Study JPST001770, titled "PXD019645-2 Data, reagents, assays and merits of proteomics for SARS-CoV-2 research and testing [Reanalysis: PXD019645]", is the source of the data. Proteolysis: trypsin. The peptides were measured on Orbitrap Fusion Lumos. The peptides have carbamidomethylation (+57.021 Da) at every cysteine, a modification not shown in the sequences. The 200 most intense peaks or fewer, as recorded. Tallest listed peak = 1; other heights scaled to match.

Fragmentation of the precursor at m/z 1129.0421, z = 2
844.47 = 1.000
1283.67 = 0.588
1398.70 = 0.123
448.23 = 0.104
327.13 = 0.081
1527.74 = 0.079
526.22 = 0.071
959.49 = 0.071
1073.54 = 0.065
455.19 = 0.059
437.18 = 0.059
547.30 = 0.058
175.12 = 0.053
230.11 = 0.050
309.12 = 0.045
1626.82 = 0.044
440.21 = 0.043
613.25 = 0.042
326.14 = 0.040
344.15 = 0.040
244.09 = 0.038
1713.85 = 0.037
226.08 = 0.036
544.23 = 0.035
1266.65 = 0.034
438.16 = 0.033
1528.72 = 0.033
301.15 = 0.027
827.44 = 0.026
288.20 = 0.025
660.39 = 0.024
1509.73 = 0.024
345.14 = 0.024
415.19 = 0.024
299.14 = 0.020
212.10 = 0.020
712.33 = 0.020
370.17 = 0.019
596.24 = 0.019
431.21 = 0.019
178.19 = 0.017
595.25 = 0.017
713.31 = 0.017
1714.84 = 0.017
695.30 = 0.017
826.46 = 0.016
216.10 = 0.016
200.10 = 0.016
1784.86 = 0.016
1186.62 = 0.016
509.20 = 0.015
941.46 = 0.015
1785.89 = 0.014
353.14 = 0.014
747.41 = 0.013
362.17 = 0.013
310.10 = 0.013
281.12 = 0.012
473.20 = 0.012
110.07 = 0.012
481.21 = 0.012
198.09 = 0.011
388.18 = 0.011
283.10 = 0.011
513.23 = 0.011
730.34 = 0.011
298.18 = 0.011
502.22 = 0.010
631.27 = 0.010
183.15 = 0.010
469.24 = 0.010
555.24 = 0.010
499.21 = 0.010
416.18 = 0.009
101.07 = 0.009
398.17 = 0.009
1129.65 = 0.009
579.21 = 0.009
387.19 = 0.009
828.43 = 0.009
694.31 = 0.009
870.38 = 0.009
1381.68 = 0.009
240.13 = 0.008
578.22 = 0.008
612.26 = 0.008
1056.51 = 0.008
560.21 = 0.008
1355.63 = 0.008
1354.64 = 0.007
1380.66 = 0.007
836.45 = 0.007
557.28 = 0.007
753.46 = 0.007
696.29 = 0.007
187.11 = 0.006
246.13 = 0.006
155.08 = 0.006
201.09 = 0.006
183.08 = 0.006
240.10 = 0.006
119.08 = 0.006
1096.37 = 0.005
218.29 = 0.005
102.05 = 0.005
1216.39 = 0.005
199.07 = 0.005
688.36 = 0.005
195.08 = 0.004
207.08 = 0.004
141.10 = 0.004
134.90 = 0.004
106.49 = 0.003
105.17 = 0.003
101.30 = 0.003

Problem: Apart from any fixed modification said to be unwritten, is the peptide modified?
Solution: No, nothing to report.

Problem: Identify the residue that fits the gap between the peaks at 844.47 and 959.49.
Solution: A residue mass of 115.03, that of aspartate (D), matches the observed gap of 115.02.

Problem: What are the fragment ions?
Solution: {"175.12": "y1+ +R", "288.20": "y2+ +I", "448.23": "y3+ +C", "547.30": "y4+ +V", "660.39": "y5+ +L", "747.41": "y6+ +S", "844.47": "y7+ +P", "959.49": "y8+ +D", "1073.54": "y9+ +N", "1186.62": "y10+ +L", "1283.67": "y11+ +P", "1398.70": "y12+ +D", "1527.74": "y13+ +E", "1626.82": "y14+ +V", "1713.85": "y15+ +S", "244.09": "b2+ +EN", "345.14": "b3+ +T", "473.20": "b4+ +Q", "544.23": "b5+ +A", "631.27": "b6+ +S", "730.34": "b7+ +V", "431.21": "y3-NH3+", "826.46": "y7-H2O+", "827.44": "y7-NH3+", "1056.51": "y9-NH3+", "1266.65": "y11-NH3+", "1381.68": "y12-NH3+", "1509.73": "y13-H2O+", "226.08": "b2-H2O+", "327.13": "b3-H2O+", "455.19": "b4-H2O+", "526.22": "b5-H2O+", "613.25": "b6-H2O+", "712.33": "b7-H2O+", "713.31": "b7-NH3+", "102.05": "a1+", "216.10": "a2+", "187.11": "int SV", "200.10": "int QA", "212.10": "int TQ-H2O", "230.11": "int TQ", "298.18": "int PSL", "301.15": "int TQA", "326.14": "int NTQ-H2O", "344.15": "int NTQ", "387.19": "int ASVE", "388.18": "int TQAS", "415.19": "int NTQA", "440.21": "int DPLN", "557.28": "int PSLVC", "101.07": "Imm-Q", "1714.84": "y15+ isotope"}

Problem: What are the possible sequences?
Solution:
1. ENTQASVEDPLNDPSLVCIR: 0.99

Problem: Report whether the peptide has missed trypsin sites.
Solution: The peptide contains none.

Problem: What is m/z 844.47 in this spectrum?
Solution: Assignment for m/z 844.47: y7+, i.e. the last 7 residues (PSLVCIR), charge 1+.

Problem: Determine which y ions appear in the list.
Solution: y1, y2, y3, y4, y5, y6, y7, y8, y9, y10, y11, y12, y13, y14 and y15.

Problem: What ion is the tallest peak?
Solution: The signal at m/z 844.47 is annotated y7+: the last 7 residues (PSLVCIR), charge 1+.